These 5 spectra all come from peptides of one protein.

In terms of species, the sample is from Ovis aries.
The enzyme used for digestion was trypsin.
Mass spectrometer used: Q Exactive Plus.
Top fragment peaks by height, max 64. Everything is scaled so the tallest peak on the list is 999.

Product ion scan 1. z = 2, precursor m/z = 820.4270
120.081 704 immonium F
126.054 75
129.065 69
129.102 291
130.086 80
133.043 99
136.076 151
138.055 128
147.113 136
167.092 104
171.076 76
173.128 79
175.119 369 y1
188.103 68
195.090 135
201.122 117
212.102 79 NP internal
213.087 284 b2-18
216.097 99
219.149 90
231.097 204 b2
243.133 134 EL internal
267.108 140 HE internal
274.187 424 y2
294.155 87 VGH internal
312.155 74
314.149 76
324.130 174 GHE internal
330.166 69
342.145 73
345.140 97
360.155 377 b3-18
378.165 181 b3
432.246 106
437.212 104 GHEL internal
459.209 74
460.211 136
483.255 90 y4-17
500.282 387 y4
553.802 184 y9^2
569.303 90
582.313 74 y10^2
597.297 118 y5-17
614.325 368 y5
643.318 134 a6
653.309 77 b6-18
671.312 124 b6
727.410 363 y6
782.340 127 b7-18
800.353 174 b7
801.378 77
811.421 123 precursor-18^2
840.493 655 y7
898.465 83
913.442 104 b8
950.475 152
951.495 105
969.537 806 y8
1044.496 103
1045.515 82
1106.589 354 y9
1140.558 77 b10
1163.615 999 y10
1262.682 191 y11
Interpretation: ETFVGHELINPEVR
Certainty: 99%

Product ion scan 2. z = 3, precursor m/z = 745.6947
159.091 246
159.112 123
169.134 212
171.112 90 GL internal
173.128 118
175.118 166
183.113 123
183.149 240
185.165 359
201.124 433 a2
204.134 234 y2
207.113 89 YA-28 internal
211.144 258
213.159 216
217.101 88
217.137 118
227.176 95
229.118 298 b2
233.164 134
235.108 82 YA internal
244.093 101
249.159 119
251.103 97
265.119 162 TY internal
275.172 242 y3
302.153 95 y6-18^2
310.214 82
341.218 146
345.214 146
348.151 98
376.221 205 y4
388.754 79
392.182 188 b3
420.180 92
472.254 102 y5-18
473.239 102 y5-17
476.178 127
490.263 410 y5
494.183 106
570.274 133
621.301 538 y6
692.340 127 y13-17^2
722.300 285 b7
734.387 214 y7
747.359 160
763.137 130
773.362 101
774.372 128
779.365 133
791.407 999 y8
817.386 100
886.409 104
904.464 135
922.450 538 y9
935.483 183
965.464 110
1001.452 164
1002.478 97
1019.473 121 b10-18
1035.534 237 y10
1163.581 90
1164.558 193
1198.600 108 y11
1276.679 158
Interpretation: LDYAGSDLTTYLMGLMNTAGK
Certainty: 99%

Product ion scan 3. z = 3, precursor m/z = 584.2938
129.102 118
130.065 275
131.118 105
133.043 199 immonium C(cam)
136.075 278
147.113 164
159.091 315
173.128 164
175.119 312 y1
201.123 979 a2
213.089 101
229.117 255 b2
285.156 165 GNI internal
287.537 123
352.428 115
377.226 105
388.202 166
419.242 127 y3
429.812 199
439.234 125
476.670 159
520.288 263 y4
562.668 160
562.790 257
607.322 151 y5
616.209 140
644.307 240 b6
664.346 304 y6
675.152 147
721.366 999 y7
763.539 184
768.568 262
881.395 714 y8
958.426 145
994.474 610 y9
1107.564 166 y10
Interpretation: DLMGNILLC[Carbamidomethyl]GGSTMLR
Certainty: 99%

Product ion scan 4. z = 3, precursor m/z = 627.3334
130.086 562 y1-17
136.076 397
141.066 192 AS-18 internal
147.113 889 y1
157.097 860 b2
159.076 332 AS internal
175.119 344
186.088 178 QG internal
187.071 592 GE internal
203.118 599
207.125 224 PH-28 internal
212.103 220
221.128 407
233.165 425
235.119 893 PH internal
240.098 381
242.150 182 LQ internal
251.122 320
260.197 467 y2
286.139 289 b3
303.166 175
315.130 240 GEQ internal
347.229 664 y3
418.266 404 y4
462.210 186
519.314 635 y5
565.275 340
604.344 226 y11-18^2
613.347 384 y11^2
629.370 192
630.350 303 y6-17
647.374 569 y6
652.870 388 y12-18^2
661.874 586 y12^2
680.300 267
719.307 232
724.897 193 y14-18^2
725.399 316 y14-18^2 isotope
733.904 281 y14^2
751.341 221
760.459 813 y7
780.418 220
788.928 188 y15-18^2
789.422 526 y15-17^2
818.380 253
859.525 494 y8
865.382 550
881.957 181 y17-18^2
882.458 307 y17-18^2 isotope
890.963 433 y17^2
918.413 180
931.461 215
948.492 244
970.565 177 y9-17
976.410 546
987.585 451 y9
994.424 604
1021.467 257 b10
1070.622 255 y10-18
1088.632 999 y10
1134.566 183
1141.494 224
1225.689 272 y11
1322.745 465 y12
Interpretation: VGEQGSPHTQVLQTASLK
Certainty: 99%

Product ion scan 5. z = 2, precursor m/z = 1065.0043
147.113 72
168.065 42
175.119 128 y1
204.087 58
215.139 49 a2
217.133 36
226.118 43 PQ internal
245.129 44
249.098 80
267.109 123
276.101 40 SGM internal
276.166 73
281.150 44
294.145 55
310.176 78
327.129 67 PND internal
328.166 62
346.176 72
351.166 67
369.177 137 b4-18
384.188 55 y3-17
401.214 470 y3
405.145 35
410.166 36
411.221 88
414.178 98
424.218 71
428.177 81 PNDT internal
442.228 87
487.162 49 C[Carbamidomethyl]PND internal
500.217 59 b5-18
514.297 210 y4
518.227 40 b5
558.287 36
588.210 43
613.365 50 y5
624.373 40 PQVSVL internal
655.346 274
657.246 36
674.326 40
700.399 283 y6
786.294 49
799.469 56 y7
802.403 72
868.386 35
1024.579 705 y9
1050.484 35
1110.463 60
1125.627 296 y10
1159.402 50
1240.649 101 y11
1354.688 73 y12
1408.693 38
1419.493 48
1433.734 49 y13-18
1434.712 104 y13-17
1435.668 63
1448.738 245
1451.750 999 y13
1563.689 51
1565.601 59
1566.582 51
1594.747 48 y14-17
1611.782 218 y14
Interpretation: ELSGMC[Carbamidomethyl]PNDTPQVSVLPER
Certainty: 99%

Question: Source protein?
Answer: Actin-like protein 7A (JEQ12_008756, A0A6P3YHC8).

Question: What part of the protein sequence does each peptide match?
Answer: VGEQGSPHTQVLQTASLK (22-39), ETFVGHELINPEVR (118-131), LDYAGSDLTTYLMGLMNTAGK (245-265), DLMGNILLCGGSTMLR (356-371), ELSGMCPNDTPQVSVLPER (380-398).

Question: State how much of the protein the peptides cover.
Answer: 88 of 438 residues, which is 20%.